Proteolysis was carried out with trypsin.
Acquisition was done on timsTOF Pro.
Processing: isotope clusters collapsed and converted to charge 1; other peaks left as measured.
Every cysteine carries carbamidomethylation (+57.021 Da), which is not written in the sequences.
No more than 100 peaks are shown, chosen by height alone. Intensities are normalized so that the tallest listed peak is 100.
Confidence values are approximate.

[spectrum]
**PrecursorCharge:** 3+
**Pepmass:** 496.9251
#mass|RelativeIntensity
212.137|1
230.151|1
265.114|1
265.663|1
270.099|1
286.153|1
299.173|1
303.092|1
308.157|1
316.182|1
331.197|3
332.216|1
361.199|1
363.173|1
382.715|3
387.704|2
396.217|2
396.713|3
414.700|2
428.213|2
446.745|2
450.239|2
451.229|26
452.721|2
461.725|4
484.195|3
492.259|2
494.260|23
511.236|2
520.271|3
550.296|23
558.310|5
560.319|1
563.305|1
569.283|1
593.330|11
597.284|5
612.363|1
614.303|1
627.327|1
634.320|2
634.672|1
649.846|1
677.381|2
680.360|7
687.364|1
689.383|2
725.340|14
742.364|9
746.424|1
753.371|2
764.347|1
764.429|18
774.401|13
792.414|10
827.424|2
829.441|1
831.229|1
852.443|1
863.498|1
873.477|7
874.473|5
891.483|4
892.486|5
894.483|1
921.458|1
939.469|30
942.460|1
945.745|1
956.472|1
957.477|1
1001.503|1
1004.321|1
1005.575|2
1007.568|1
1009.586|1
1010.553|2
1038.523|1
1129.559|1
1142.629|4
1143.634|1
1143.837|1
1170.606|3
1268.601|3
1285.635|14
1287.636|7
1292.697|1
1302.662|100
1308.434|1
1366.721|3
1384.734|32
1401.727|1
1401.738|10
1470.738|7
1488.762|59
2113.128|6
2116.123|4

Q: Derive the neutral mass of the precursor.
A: 1487.753 Da, found by subtracting 1.00728 from the m/z and multiplying the difference by 3.

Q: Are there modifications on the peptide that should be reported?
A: Yes: hydroxyisobutyrylation on K7.

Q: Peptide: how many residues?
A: It has 11 residues.

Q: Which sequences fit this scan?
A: SVCHLQK[hydroxyisobutyryl]VFER (confidence 0.90)

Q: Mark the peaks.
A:
y3 +FER	451.229
y4 +V	550.296
y5 +K[hydroxyisobutyryl]	764.429
y5^2	382.715
y6 +Q	892.486
y6^2	446.745
y7 +L	1005.575
y8 +H	1142.629
y9 +C	1302.662
y10 +V	1401.727
b4	484.195
b5 +L	597.284
b6 +Q	725.340
b6^2	363.173
b7 +K[hydroxyisobutyryl]	939.469
y2-H2O	286.153
y5-H2O	746.424
y8-NH3^2	563.305
y9-NH3	1285.635
b7-H2O	921.458
b7-NH3^2	461.725
a5	569.283
precursor	1488.762
y8 M+1	1143.634